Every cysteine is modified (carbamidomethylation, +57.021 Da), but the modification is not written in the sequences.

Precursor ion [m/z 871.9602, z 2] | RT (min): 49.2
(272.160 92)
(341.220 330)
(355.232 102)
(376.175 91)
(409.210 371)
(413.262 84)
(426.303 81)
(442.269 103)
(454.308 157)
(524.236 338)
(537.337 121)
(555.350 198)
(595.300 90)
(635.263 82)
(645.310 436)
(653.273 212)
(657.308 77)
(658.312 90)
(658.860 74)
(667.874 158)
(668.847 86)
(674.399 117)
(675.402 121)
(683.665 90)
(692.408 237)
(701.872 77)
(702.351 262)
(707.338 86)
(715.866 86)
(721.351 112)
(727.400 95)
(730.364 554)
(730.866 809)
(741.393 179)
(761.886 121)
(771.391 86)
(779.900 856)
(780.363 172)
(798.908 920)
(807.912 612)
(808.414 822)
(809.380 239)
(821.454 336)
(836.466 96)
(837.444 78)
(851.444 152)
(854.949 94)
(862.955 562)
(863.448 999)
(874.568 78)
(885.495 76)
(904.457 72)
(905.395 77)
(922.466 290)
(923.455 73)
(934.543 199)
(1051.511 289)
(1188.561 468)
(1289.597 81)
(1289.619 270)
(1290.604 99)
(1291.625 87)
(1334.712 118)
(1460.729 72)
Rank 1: ALVGLTHELREDFDK (prob. 0.99)
Formula: C77H123N21O25; Error: +3.4 ppm; Share of listed intensity explained: 69%; Backbone bonds with an ion: 13 of 14; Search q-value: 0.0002; Precursor neutral mass: 1741.906 Da; Order not fixed by the main ion series: A1-L2
Matched peaks:
* 409.21 = y3+
* 524.24 = y4+
* 653.27 = y5+
* 809.38 = y6+
* 922.47 = y7+
* 1051.51 = y8+
* 1188.56 = y9+
* 1289.62 = y10+
* 645.31 = y10++
* 730.36 = y12++
* 779.90 = y13++
* 341.22 = b4+
* 454.31 = b5+
* 555.35 = b6+
* 692.41 = b7+
* 821.45 = b8+
* 934.54 = b9+
* 1334.71 = b12+
* 741.39 = b13++
* 798.91 = b14++
* 635.26 = y5-H2O+
* 904.46 = y7-H2O+
* 721.35 = y12-H2O++
* 771.39 = y13-NH3++
* 537.34 = b6-H2O+
* 674.40 = b7-H2O+
* 658.86 = b12-H2O++
* 862.96 = precursor-H2O++
* 863.45 = precursor-NH3++
* 272.16 = int(GLT)
* 730.87 = y12++ isotope

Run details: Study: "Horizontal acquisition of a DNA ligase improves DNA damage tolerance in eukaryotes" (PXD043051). Sample origin: Adineta vaga. Conditions of this sample: material: whole animal soluble protein extract. Digestion was done with trypsin. Spectra were acquired on timsTOF Pro.